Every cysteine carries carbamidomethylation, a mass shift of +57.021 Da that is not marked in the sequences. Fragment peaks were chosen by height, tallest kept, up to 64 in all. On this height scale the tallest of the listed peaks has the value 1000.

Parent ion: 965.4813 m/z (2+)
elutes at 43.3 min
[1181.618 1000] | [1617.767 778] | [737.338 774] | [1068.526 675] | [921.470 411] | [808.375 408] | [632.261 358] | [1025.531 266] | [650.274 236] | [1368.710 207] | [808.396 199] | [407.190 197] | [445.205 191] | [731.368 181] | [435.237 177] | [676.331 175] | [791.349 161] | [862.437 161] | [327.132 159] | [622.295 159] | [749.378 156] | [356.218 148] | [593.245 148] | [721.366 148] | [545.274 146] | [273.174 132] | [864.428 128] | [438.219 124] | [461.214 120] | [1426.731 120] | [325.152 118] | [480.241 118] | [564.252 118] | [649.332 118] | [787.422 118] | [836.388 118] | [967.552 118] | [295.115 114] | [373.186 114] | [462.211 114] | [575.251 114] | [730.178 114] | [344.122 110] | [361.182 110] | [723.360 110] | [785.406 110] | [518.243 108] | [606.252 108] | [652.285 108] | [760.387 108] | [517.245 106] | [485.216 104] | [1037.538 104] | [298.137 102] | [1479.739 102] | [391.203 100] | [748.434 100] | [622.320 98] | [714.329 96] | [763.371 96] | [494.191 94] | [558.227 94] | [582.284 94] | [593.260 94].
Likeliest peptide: GVGEYGSVIFIAGNMPYR
Reliability: very likely, 90%
Mass error: +1.3 ppm | Matched intensity: 40% | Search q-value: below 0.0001 | Species: Caulobacter vibrioides | Observed mass: 1928.948 Da | Order not shown by the fragments: G1-S7, G13-M15, P16-R18
Peak annotations: y3 435.24; y6 737.34; y7 808.38; y8 921.47; y9 1068.53; y10 1181.62; b7 650.27; b9 862.44; y7-NH3 791.35; y14-H2O^2+ 785.41; b4-H2O 325.15; b7-H2O 632.26; int. YGSV 407.19

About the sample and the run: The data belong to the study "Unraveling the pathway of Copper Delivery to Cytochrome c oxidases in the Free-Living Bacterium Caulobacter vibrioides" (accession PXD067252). The analysed material came from Caulobacter vibrioides NA1000. Protein cleavage by trypsin. The mass spectrometer used for acquisition was timsTOF Pro.